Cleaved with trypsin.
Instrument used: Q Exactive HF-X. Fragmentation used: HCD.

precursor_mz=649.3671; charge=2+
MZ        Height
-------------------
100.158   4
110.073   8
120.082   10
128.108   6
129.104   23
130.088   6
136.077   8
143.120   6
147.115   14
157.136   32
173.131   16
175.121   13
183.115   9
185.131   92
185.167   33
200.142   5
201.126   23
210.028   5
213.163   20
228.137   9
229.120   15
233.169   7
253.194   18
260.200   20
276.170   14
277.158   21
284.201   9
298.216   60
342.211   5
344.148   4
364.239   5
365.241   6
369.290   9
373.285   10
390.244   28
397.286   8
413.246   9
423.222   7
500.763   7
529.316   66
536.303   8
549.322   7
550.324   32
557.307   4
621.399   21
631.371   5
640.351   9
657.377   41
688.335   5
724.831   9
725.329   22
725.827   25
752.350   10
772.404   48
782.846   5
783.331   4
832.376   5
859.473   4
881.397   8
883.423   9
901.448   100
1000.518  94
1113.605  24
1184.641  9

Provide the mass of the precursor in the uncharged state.
Using (m/z − 1.00728) × 2, the mass is 1296.720 Da.

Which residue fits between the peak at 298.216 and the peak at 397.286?
Observed 99.070, residue mass 99.068, matched to valine (V).

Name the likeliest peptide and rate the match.
IAIVEDQPGVTR
Certainty: confident
Other candidates: none

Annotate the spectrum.
157.136 [a2] | 173.131 [int. VT-CO] | 175.121 [y1] | 183.115 [int. VT-H2O] | 185.131 [b2] | 185.167 [int. IV-CO] | 201.126 [int. VT] | 213.163 [int. IV] | 229.120 [int. VE] | 276.170 [y2] | 284.201 [int. AIV] | 298.216 [b3] | 344.148 [int. VED] | 369.290 [a4] | 397.286 [b4] | 413.246 [int. AIVE] | 500.763 [y9++] | 529.316 [y5] | 557.307 [y10++] | 657.377 [y6] | 772.404 [y7] | 901.448 [y8] | 1000.518 [y9] | 1113.605 [y10] | 1184.641 [y11]

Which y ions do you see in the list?
y1, y2, y5, y6, y7, y8, y9, y10 and y11.